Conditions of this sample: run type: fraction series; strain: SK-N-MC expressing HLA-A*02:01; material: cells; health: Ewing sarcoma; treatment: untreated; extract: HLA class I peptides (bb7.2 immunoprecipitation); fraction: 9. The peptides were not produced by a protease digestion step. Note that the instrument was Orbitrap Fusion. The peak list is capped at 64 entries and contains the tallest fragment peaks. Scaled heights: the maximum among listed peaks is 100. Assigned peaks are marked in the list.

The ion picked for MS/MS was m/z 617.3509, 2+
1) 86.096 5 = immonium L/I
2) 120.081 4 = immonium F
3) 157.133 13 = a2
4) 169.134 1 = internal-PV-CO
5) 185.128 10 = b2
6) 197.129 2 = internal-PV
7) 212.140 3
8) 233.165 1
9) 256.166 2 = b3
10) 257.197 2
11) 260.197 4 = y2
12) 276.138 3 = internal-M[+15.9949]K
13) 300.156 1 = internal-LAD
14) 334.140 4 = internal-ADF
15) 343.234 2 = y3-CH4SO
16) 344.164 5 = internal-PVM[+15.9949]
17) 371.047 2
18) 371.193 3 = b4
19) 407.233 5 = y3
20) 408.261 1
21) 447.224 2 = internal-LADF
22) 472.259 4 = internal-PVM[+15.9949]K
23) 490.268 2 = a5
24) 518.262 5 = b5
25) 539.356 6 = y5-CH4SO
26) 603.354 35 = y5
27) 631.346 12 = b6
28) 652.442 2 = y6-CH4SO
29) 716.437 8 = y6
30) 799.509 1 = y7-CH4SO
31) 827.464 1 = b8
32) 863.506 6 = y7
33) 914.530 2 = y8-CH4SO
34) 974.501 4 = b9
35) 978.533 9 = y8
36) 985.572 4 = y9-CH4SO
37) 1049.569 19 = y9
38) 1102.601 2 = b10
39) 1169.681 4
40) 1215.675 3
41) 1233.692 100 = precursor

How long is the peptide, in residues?
11 amino acid residues.

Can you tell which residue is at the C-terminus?
Leucine or isoleucine, L/I.

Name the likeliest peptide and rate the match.
1. ALADFLPVM[+15.9949]KL (confidence 99%)

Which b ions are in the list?
b2, b3, b4, b5, b6, b8, b9 and b10.

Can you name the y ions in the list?
y2, y3, y5, y6, y7, y8 and y9.

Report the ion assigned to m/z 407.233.
Ion y3 is the peak at m/z 407.233: the last 3 residues (MKL), charge 1+.